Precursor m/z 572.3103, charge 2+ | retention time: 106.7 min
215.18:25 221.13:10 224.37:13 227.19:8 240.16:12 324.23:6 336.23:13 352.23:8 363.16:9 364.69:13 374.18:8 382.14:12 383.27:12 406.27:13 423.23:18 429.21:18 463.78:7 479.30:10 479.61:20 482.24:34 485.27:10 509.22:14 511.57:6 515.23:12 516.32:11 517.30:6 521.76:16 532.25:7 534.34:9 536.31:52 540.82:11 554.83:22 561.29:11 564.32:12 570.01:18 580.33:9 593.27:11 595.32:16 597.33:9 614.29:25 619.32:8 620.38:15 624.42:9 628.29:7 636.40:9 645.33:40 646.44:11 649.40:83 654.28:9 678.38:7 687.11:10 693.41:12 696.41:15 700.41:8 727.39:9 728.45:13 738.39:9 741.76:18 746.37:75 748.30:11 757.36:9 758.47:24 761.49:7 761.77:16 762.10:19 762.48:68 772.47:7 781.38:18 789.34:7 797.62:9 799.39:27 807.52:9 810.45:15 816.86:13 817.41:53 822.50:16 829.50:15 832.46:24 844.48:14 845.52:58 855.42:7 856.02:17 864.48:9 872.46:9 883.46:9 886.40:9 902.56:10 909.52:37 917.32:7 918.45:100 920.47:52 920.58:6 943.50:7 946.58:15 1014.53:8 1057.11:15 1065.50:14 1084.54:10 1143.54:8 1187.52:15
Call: SFM[+15.9949]ILIFTR, 99%
Modified residues: oxidation on M3 | Monoisotopic mass: 1142.6158 Da | Precursor error: -8.5 ppm | Protein: GTPase IMAP family member 4 (GIMAP4, Q9NUV9) | Location: 147-155 | Species: Homo sapiens
Assigned peaks: 382.14: b3 | 423.23: y3 | 536.31: y4 | 649.40: y5 | 762.48: y6 | 845.52: y7-CH4SO | 909.52: y7

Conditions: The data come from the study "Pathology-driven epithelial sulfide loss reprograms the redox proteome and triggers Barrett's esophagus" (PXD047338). Sample from Homo sapiens. Conditions of this sample: material: esophageal biopsy. The digest was prepared with trypsin. Acquisition instrument: timsTOF Pro 2.